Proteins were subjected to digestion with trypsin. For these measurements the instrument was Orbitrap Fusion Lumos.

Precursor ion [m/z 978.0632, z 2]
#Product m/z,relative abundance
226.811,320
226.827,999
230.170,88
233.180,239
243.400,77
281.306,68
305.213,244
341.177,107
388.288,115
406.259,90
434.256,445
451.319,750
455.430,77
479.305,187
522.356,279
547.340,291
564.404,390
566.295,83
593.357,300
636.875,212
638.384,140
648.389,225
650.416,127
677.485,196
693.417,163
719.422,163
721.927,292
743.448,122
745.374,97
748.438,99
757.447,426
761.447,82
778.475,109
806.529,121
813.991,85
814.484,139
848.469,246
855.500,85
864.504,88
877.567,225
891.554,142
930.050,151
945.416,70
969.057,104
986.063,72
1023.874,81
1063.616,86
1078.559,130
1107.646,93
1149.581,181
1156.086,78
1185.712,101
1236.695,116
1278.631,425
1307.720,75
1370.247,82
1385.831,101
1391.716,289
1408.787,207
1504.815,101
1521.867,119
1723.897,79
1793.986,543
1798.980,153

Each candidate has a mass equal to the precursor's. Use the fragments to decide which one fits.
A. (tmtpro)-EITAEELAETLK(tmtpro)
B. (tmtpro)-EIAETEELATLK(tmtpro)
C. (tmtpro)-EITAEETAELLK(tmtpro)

The answer is C. In terms of matched b and y ions, the counts are 15 for A, 11 for B and 21 for C.

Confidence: 0.99
What each peak is: y1+ = 451.319; y2+ = 564.404; y3+ = 677.485; y4+ = 806.529; y5+ = 877.567; y7+ = 1107.646; y8+ = 1236.695; y9+ = 1307.720; y10+ = 1408.787; y11+ = 1521.867; y11++ = 761.447; b1+ = 434.256; b2+ = 547.340; b3+ = 648.389; b4+ = 719.422; b5+ = 848.469; b7+ = 1078.559; b8+ = 1149.581; b9+ = 1278.631; b10+ = 1391.716; b11+ = 1504.815; a1+ = 406.259; prec-H2O++ = 969.057; cleaved tag = 305.213